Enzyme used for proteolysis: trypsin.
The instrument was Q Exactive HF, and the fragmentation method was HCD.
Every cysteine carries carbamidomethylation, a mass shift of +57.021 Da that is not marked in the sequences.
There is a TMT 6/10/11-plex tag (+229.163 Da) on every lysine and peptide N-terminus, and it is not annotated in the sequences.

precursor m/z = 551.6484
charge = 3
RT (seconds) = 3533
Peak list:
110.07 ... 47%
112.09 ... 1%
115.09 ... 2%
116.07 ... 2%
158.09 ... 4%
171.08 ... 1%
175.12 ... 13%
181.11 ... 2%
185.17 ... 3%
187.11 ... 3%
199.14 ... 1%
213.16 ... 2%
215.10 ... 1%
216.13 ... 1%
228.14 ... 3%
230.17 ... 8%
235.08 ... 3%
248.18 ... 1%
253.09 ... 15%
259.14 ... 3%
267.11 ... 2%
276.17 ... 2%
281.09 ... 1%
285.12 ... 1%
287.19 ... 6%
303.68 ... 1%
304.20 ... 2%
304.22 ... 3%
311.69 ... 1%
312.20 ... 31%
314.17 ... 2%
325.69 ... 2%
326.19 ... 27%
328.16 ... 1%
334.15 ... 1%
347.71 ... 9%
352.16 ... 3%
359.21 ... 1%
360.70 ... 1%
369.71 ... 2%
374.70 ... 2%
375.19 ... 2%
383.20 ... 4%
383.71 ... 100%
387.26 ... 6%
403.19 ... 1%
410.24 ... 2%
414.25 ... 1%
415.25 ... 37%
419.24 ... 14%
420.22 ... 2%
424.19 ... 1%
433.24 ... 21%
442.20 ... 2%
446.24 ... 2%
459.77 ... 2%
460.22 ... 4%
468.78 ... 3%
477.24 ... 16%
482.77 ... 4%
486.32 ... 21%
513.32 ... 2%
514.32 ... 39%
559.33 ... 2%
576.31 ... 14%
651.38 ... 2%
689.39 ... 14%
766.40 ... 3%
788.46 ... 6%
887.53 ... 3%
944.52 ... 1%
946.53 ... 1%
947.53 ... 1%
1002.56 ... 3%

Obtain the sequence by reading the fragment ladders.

The 3+ precursor at m/z 551.6484 corresponds to a neutral mass of 1651.923 Da.

The y series goes from the C-terminus, and its starting value is water plus a proton (19.018):
y1 175.12: +156.10 = R
y2 276.17: +101.05 = T
y4 420.22: +144.05 = a gap, perhaps G + S
y5 477.24: +57.02 = G
y6 576.31: +99.07 = V
y7 689.39: +113.08 = L/I
y8 788.46: +99.07 = V
y9 887.53: +99.07 = V
y10 1002.56: +115.03 = D
Last y ion to MH+: 650.37 = an unassigned stretch

Start at 1.007 (a proton) and follow the b series from the N-terminus:
b1 287.19: +286.18 = G with the terminal +229.16
b2 415.25: +128.06 = Q
b3 514.32: +99.07 = V
b4 651.38: +137.06 = H
b5 766.40: +115.02 = D

Combined: GQVHDVVLVG(144.05 Da)TR. These steps give only the mass of each gap. L = Leu or Ile.

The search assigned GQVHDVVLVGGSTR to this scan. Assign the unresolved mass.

144.05 = GS (calculated 144.053)
Its calculated mass is 1651.921 Da, and the precursor gives 1651.923.

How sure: firm, 99%
Labelled peaks:
* 110.07 = imm(H)
* 112.09 = imm(R-17)
* 158.09 = y1-17
* 175.12 = y1
* 185.17 = internal-VL-28
* 187.11 = internal-DV-28
* 199.14 = internal-VV
* 213.16 = internal-VL
* 215.10 = internal-DV
* 230.17 = cleaved tag
* 253.09 = internal-HD
* 259.14 = y2-17
* 276.17 = y2
* 287.19 = b1
* 314.17 = internal-DVV
* 326.19 = b4(2+)
* 352.16 = internal-VHD
* 374.70 = b5-18(2+)
* 375.19 = b5-17(2+)
* 383.71 = b5(2+)
* 387.26 = a2
* 403.19 = y4-17
* 415.25 = b2
* 420.22 = y4
* 433.24 = b6(2+)
* 460.22 = y5-17
* 477.24 = y5
* 482.77 = b7(2+)
* 486.32 = a3
* 514.32 = b3
* 576.31 = y6
* 651.38 = b4
* 689.39 = y7
* 766.40 = b5
* 788.46 = y8
* 887.53 = y9
* 946.53 = b7-18
* 947.53 = b7-18 isotope
* 1002.56 = y10